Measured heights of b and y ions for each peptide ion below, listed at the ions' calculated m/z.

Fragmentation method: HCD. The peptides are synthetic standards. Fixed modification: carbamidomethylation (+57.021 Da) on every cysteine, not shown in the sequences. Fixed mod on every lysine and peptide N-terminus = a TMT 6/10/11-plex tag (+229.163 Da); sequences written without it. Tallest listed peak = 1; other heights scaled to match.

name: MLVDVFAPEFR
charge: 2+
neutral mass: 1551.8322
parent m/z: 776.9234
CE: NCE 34
peak_mz, rel. int., Ion
175.119, 0.32, y1
322.187, 1.00, y2
361.211, 0.57, b1
474.295, 0.50, b2
548.283, 0.17, y4
573.363, 0.30, b3
619.320, 0.11, y5
688.390, 0.96, b4
766.388, 0.18, y6
787.459, 0.35, b5
865.457, 0.76, y7
934.527, 0.29, b6
980.484, 0.24, y8
1005.564, 0.37, b7
1079.552, 0.20, y9
1192.636, 0.22, y10
1231.659, 0.16, b9
1378.728, 0.03, b10

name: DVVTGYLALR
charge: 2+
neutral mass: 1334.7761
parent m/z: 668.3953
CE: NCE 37
peak_mz, rel. int., Ion
175.119, 1.00, y1
288.203, 0.09, y2
345.197, 0.96, b1
359.240, 0.09, y3
444.266, 0.56, b2
472.324, 0.07, y4
543.334, 0.46, b3
635.388, 0.05, y5
644.382, 0.22, b4
692.409, 0.23, y6
701.403, 0.83, b5
793.457, 0.38, y7
864.466, 0.96, b6
892.525, 0.36, y8
977.551, 0.43, b7
991.594, 0.68, y9
1048.588, 0.39, b8
1161.672, 0.12, b9

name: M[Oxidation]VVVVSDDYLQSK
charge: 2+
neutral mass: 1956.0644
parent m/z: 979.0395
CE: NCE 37
peak_mz, rel. int., Ion
376.276, 1.00, y1
377.206, 0.47, b1
463.308, 0.78, y2
476.274, 0.30, b2
575.342, 0.50, b3
591.366, 0.65, y3
674.411, 0.24, b4
704.450, 0.31, y4
773.479, 0.13, b5
867.514, 0.55, y5
982.541, 0.33, y6
1090.565, 0.12, b8
1097.568, 0.17, y7
1184.600, 0.54, y8
1253.629, 0.06, b9
1283.668, 0.42, y9
1382.736, 0.32, y10
1481.805, 0.12, y11
1580.873, 0.13, y12

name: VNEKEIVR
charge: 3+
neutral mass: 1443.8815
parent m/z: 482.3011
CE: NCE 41
peak_mz, rel. int., Ion
175.119, 1.00, y1
274.187, 0.07, y2
329.239, 0.15, b1
387.271, 0.18, y3
437.290, 0.04, y5(2+)
443.282, 0.16, b2
465.295, 0.32, b4(2+)
501.811, 0.04, y6(2+)
516.314, 0.23, y4
529.816, 0.93, b5(2+)
558.832, 0.16, y7(2+)
586.358, 0.19, b6(2+)
635.892, 0.18, b7(2+)
1058.625, 0.04, b5
1116.657, 0.09, y7

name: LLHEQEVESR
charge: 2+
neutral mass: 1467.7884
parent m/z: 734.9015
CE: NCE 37
peak_mz, rel. int., Ion
175.119, 0.36, y1
262.151, 1.00, y2
343.254, 0.92, b1
391.194, 0.06, y3
425.753, 0.34, b5(2+)
456.338, 0.64, b2
490.262, 0.87, y4
507.236, 0.11, y8(2+)
539.808, 0.15, b7(2+)
563.778, 0.04, y9(2+)
593.397, 0.32, b3
604.330, 0.11, b8(2+)
619.305, 0.11, y5
647.846, 0.02, b9(2+)
722.440, 0.34, b4
747.363, 0.34, y6
850.498, 0.17, b5
876.406, 0.38, y7
979.541, 0.28, b6
1013.465, 0.66, y8
1078.609, 0.13, b7
1126.549, 0.62, y9
1207.652, 0.19, b8